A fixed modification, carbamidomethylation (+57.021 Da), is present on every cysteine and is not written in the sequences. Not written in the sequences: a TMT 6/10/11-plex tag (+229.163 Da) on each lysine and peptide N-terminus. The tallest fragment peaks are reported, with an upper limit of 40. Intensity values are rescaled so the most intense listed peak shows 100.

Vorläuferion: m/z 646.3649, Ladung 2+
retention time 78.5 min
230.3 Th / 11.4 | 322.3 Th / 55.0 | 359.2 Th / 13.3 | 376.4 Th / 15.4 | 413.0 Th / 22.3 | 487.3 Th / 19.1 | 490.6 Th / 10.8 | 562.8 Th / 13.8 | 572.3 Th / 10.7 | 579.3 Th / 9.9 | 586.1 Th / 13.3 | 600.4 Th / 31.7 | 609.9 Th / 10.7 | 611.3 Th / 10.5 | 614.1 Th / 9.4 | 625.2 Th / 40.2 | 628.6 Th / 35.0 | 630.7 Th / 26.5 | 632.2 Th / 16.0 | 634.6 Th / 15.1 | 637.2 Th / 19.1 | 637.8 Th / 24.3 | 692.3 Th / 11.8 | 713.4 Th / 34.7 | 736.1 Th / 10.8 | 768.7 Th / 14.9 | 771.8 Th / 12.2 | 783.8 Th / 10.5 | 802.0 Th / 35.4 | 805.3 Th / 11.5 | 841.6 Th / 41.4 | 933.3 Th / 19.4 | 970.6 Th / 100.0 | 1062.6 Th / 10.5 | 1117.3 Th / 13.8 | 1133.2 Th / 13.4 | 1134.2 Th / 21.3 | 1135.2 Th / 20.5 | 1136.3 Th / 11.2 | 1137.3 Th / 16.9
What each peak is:
322.3  y2 +FR
579.3  y4 +QE
692.3  y5 +L
805.3  y6 +L
359.2  b1 +E
487.3  b2 +Q
600.4  b3 +L
713.4  b4 +L
841.6  b5 +Q
970.6  b6 +E
572.3  a3
637.2  prec-H2O^2
Top candidate: EQLLQEFR
Probability: 0.99
Share of listed intensity explained: 42% | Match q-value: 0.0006 | Protein match: Myomegalin (PDE4DIP, Q5VU43) | Precursor neutral mass: 1290.715 Da

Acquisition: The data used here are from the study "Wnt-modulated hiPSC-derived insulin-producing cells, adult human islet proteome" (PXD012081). Organism: Homo sapiens. Sample conditions: run type: fraction series; material: hiPSC-derived pancreatic endocrine cells and adult pancreatic islets (mixed in TMT pool); extract: basic pH reversed-phase peptide fraction. Enzyme used for proteolysis: trypsin. Spectra were recorded on Orbitrap Fusion using CID fragmentation. Fragments were measured at unit resolution, so match them within 0.5 m/z.